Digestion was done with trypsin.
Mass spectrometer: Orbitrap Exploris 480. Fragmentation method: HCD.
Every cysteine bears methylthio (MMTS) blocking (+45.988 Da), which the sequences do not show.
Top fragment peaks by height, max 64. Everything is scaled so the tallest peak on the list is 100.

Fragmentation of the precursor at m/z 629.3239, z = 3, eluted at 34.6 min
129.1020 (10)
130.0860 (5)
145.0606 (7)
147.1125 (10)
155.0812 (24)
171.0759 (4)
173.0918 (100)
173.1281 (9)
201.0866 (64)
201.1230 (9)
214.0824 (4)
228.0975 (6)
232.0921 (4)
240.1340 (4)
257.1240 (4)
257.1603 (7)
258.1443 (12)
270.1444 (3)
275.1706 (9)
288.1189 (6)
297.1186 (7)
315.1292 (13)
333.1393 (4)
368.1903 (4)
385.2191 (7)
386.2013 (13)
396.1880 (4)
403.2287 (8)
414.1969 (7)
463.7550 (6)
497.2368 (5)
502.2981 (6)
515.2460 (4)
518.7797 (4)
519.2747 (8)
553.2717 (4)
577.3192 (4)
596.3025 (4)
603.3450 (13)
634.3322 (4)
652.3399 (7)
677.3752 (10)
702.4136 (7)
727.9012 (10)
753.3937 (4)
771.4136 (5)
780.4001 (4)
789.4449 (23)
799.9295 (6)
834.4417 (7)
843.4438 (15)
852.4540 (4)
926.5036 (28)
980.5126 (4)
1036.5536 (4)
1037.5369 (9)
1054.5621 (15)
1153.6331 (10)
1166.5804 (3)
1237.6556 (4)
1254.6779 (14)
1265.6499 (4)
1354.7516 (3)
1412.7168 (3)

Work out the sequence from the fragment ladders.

Taking the precursor at m/z 629.3239 with its charge of 3+, we get a neutral mass of 1884.950 Da.

y ions: C-terminus first, starting mass water plus a proton (19.018):
y1 147.1125: +128.0947 = K
y2 275.1706: +128.0581 = Q
y3 403.2287: +128.0581 = Q
y4 502.2981: +99.0694 = V
y5 603.3450: +101.0469 = T
y6 702.4136: +99.0686 = V
y7 789.4449: +87.0313 = S
y8 926.5036: +137.0587 = H
y9 1054.5621: +128.0585 = Q
y10 1153.6331: +99.0710 = V
y11 1254.6779: +101.0448 = T
MH+ exceeds the last y ion by 631.28, corresponding to residues left unassigned

b series from the N-terminal end, starting value H+ (1.007):
b2 201.0866: +200.0793 = a gap that fits A + E (order open)
b3 288.1189: +87.0323 = S

The complement of y 1254.6779 lies 344.17 from b 288.1189: residues left unassigned

Putting the steps together: <200.0793>S<344.17>TVQHSVTVQQK. This is not a full sequence.

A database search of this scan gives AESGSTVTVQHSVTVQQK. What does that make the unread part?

AE weighs 200.080, for the gap of 200.0793.
GSTV weighs 344.170, for the gap of 344.17.
Peptide mass: 1884.954 Da (calculated).

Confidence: confident, 99%
Identified fragments:
129.10,y1-H2O+
130.09,y1-NH3+
145.06,internal SG
147.11,y1+
173.09,a2+
173.13,internal TV-CO
201.09,b2+
201.12,internal TV
214.08,internal SGS-H2O
232.09,internal SGS
257.12,internal QQ
257.16,y2-H2O+
258.14,y2-NH3+
275.17,y2+
288.12,b3+
333.14,internal SGST
385.22,y3-H2O+
386.20,y3-NH3+
403.23,y3+
463.76,y8++
502.30,y4+
518.78,y9-H2O++
519.27,y9-NH3++
577.32,y10++
603.35,y5+
677.38,y12++
702.41,y6+
727.90,y13++
771.41,y14++
789.44,y7+
799.93,y15++
834.44,y16-H2O++
843.44,y16++
926.50,y8+
1036.55,y9-H2O+
1037.54,y9-NH3+
1054.56,y9+
1153.63,y10+
1237.66,y11-NH3+
1254.68,y11+